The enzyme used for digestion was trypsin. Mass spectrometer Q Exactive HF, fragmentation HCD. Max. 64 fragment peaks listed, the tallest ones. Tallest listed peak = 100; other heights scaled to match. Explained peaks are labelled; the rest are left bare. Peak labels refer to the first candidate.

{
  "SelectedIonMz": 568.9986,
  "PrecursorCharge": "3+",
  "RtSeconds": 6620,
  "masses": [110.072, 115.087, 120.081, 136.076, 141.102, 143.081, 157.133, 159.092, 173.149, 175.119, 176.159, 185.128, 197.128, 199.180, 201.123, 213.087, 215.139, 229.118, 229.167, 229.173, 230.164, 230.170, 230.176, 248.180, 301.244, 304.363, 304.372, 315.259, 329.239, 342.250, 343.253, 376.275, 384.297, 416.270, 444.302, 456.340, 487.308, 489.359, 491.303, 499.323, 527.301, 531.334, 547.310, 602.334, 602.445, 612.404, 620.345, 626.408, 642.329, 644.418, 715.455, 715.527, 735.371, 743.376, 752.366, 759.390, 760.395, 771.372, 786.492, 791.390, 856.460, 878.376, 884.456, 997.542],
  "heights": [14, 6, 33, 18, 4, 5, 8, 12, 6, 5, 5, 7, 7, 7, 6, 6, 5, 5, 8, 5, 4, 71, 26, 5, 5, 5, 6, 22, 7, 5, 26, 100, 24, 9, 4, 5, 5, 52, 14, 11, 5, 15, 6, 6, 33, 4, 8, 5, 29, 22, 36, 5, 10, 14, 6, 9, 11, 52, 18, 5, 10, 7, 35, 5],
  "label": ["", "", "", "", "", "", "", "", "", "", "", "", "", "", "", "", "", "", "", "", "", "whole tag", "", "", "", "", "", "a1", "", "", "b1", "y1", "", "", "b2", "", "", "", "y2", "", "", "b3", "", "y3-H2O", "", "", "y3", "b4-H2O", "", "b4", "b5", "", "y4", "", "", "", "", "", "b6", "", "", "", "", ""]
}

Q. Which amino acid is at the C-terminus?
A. Lysine (K).

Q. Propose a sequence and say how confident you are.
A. {"(tmt)-LTSLAAALDEN(deam)K(tmt)": 0.99}

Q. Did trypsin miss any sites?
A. No missed cleavages.

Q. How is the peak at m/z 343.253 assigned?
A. Ion: b1. m/z: 343.253. Corresponds to the first residue (L), charge 1+.

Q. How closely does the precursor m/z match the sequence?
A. We calculate m/z 568.9976, so the error is +1.7 ppm.

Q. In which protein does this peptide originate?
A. Mitochondrial proton/calcium exchanger protein (LETM1, O95202), residues 668 to 679.